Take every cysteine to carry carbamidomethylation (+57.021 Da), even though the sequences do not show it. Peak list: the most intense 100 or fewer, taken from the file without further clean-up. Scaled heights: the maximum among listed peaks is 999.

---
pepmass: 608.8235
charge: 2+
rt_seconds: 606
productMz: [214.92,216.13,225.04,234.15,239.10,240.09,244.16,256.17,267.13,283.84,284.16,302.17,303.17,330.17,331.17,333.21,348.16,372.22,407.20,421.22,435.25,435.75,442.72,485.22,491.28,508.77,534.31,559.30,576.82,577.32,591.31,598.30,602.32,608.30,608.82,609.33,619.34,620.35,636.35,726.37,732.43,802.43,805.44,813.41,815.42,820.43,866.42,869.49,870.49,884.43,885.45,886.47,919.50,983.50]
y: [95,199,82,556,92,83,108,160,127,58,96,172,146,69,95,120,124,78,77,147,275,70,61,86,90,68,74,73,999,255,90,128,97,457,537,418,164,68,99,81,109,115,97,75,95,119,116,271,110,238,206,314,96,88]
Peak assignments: 234.15 y2 | 333.21 y3 | 491.28 y5 | 619.34 y6 | 732.43 y7 | 869.49 y8 | 435.25 y8++ | 508.77 y9++ | 348.16 b2 | 485.22 b3 | 598.30 b4 | 726.37 b5 | 407.20 b6++ | 884.43 b7 | 442.72 b7++ | 983.50 b8 | 216.13 y2-H2O | 602.32 y6-NH3 | 284.16 b2-CH4SO | 421.22 b3-CH4SO | 534.31 b4-CH4SO | 820.43 b7-CH4SO | 866.42 b7-H2O | 919.50 b8-CH4SO | 576.82 p-CH4SO++ | 608.82 p++ | 435.75 y8++ isotope | 577.32 p-CH4SO++ isotope | 870.49 y8 isotope
Peptide: K[Lactyl]M[Oxidation]HIQSAVSK (very likely, 90%)
Formula: C51H89N15O17S | Calculated monoisotopic mass: 1215.6282 Da | Bonds covered: 8 of 9 | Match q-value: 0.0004 | Protein: Biorientation of chromosomes in cell division protein 1-like 1 (BOD1L1, Q8NFC6) | Neutral mass: 1215.632 Da | Stretches of unproven order: S9-K10

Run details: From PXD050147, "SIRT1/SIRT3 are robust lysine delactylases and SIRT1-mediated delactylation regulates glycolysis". Taxonomy: Homo sapiens. HepG2 cell lysates were digested in solution with trypsin. Peptides were enriched with pan anti-Kla or pan anti-Kac antibody beads in NETN buffer, eluted with 0.1% TFA, and analysed label-free on a Q Exactive HF. The protease here was trypsin. Spectra from Q Exactive HF, fragmentation method HCD.